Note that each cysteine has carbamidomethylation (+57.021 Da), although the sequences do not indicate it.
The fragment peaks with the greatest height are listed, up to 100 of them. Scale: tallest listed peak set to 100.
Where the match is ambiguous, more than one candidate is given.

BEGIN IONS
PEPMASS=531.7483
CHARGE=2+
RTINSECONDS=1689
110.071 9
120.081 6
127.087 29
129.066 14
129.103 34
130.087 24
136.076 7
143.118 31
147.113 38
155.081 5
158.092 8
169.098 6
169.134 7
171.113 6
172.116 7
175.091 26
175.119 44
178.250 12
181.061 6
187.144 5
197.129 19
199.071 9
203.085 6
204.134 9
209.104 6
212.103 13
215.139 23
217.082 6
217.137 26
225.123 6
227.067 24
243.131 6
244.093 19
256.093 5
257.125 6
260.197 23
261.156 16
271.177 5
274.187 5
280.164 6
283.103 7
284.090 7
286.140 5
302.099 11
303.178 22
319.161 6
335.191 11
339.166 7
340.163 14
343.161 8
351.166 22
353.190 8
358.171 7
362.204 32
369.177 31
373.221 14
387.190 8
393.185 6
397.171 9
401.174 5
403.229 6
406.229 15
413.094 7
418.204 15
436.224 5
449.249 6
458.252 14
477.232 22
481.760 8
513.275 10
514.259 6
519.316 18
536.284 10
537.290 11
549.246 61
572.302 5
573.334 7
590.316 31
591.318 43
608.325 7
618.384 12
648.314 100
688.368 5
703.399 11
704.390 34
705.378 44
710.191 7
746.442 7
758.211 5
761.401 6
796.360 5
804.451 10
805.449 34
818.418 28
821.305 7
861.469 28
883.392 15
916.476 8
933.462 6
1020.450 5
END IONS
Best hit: EDGIVMQDR
Probability: 0.99
Lower-ranked matches: n/a
PTMs: none; Calculated mass: 1061.4812 Da; Precursor error: +0.8 ppm; Backbone bonds with an ion: 6 of 8; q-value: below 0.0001; Observed mass: 1061.482 Da; Order not shown by the fragments: E1-D2, Q7-D8
Assigned peaks:
  175.119 y1+
  418.204 y3+
  549.246 y4+
  648.314 y5+
  761.401 y6+
  818.418 y7+
  302.099 b3+
  158.092 y1-NH3+
  401.174 y3-NH3+
  227.067 b2-H2O+
  284.090 b3-H2O+
  397.171 b4-H2O+
  217.082 a2+
  286.140 internal DGI
Probably co-isolated: AMDQVIASTK (2+), giving y1+ 147.113, b2+ 203.085, y3+ 335.191, y4+ 406.229, y5+ 519.316, y6+ 618.384, y7+ 746.442, y8+ 861.469

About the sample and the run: The sample was obtained from Moorella thermoacetica ATCC 39073. Sample conditions: strain: ATCC 39073. The enzyme used for digestion was trypsin. Acquired on Orbitrap Fusion Lumos with HCD.